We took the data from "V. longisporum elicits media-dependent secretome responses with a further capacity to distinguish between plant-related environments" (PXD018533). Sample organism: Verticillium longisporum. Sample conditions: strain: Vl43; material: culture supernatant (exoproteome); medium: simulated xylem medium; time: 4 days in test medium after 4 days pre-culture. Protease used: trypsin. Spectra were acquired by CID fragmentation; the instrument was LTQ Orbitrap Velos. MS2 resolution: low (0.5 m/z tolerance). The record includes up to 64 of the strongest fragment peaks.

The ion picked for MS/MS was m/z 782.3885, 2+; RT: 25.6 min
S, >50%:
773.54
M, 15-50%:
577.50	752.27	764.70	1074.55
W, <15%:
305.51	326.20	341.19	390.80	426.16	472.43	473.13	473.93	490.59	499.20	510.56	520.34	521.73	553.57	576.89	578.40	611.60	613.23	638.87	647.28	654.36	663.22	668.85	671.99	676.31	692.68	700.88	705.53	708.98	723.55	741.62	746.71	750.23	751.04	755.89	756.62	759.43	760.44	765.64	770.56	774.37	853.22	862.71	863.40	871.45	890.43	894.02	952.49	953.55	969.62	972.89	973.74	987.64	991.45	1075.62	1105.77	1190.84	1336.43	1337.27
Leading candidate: QVDM[Oxidation]PSITVGSQTGK
Reliability: almost certain, 99%
Monoisotopic mass: 1562.7610 Da
Stretches of unproven order: Q1-V2, P5-T8, S11-K15
Peaks accounted for: 773.54 -> parent-H2O²⁺; 1074.55 -> y11; 577.50 -> y6; 676.31 -> y7; 473.13 -> b4-NH3; 578.40 -> y6 M+1; 520.34 -> y5; 1075.62 -> y11 M+1; 987.64 -> b9; 472.43 -> b4-H2O; 611.60 -> y12²⁺; 871.45 -> b8-NH3; 668.85 -> y13²⁺; 969.62 -> b9-H2O; 326.20 -> b3-NH3